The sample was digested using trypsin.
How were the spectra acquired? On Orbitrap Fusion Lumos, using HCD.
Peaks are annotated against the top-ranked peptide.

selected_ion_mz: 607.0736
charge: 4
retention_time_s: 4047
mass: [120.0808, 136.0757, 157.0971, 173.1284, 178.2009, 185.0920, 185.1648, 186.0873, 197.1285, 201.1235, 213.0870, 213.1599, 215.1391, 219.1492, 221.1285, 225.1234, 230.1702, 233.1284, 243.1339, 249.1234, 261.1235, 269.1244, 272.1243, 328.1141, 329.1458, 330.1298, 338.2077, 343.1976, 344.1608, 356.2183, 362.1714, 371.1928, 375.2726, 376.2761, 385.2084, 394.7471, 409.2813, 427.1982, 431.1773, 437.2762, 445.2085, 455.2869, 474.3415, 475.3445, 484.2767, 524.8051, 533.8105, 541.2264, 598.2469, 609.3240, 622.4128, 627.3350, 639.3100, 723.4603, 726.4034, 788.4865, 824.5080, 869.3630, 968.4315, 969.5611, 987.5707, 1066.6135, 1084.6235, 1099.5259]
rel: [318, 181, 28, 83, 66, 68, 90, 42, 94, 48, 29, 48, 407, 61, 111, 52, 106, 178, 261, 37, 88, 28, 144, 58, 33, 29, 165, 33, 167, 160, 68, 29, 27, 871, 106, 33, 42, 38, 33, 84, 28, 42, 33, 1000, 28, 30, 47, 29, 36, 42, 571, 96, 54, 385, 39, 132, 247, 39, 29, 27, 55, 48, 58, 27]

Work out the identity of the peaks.
mz,ion
376.2761,y1 +K[TMT6plex]
475.3445,y2 +V
622.4128,y3 +F
723.4603,y4 +T
824.5080,y5 +T
987.5707,y6 +Y
1084.6235,y7 +P
243.1339,b2 +EI
356.2183,b3 +L
455.2869,b4 +V
627.3350,b6 +GD
726.4034,b7 +V
969.5611,y6-H2O
1066.6135,y7-H2O
533.8105,y7-H2O²⁺
225.1234,b2-H2O
338.2077,b3-H2O
437.2762,b4-H2O
609.3240,b6-H2O
215.1391,a2
157.0971,int VG
173.1284,int TV-CO
185.0920,int DP-CO
185.1648,int LV-CO
186.0873,int GQ
201.1235,int TV
213.0870,int DP
213.1599,int LV
221.1285,int TF-CO
233.1284,int PY-CO
249.1234,int TF
261.1235,int PY
272.1243,int VGD
328.1141,int DDP
329.1458,int GDVG
330.1298,int VDD
344.1608,int PYT-H2O
362.1714,int PYT
371.1928,int VGDV
385.2084,int LVGD
431.1773,int TVDD
120.0808,imm. F
136.0757,imm. Y
230.1702,cleaved tag

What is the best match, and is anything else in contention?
{"EILVGDVGQTVDDPYTTFVK[TMT6plex]": 0.99}

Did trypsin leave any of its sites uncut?
It has none.

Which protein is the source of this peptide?
Cofilin-1 (Cfl1, P18760), residues 54 to 73.

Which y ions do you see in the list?
y1, y2, y3, y4, y5, y6 and y7.

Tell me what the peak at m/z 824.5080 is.
That peak, m/z 824.5080, is y5: the last 5 residues (TTFVK), charge 1+.